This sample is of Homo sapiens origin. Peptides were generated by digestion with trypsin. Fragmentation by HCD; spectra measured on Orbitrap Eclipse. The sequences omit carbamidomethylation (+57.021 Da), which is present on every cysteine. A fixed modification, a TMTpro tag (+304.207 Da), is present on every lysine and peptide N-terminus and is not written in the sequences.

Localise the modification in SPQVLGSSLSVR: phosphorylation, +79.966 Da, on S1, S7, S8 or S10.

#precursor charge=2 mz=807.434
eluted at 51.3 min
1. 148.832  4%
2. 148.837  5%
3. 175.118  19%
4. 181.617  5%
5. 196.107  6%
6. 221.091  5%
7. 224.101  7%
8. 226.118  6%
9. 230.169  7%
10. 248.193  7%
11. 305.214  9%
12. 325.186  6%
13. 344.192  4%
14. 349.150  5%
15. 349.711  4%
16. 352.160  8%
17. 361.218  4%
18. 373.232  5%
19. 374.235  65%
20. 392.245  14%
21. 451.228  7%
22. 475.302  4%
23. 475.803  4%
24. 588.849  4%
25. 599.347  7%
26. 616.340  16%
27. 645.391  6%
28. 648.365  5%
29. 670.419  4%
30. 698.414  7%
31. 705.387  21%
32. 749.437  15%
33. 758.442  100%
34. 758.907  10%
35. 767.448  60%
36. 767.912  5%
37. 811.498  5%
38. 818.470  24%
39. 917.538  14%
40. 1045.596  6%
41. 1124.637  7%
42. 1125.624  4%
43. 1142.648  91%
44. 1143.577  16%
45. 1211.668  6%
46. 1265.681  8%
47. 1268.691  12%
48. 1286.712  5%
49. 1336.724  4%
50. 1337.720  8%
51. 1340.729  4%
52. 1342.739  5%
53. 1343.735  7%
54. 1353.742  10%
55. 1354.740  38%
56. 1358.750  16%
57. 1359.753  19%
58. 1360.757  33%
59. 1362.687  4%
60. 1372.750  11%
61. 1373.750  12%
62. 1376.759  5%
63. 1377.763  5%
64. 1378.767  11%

A modification at S1 accounts for y7 at 705.387, y8 at 818.470 and y11 at 1142.648, whereas one at S7 does not. y7 at 705.387, y8 at 818.470 and y11 at 1142.648 can be matched with the modification on S1, but not with it on S8. Take y7 at 705.387, y8 at 818.470 and y11 at 1142.648: this evidence fits S1 and not S10. The position is S1, as in S(ph)PQVLGSSLSVR.

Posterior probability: 99%
Fragment ions: 175.118: y1 | 305.214: tag ion | 325.186: PQV internal | 344.192: y3-NH3 | 361.218: y3 | 599.347: b3-H3PO4 | 648.365: y6 | 698.414: b4-H3PO4 | 705.387: y7 | 758.442: precursor-H3PO4^2+ | 811.498: b5-H3PO4 | 818.470: y8 | 917.538: y9 | 1045.596: y10 | 1124.637: y11-H2O | 1125.624: y11-NH3 | 1142.648: y11